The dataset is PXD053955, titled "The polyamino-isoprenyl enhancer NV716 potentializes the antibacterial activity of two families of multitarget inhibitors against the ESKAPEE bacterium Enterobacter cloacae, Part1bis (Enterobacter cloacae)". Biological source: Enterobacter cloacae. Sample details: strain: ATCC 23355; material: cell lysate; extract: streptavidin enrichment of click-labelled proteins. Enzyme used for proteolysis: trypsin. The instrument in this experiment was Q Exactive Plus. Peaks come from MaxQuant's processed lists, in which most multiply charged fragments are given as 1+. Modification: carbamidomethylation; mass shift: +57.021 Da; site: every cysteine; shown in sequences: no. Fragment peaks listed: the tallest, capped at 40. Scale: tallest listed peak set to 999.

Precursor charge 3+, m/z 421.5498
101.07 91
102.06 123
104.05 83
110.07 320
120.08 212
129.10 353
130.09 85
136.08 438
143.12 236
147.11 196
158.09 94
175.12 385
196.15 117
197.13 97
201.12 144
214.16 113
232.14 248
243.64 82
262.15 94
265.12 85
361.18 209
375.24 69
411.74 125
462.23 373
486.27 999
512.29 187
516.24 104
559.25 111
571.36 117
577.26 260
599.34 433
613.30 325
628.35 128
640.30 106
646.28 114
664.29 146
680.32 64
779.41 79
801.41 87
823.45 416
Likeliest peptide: LRTDISDTEGR 99%
Elemental formula: C50H87N17O21; Mass error: +1.0 ppm; Bonds covered: 7 of 10; Neutral mass: 1261.628 Da
Peak labels:
102.06 → immonium E
158.09 → y1-NH3
175.12 → y1
201.12 → IS internal
232.14 → y2
243.64 → b4++
361.18 → y3
462.23 → y4
486.27 → b4
559.25 → y5-H2O
577.26 → y5
646.28 → y6-H2O
664.29 → y6
801.41 → b7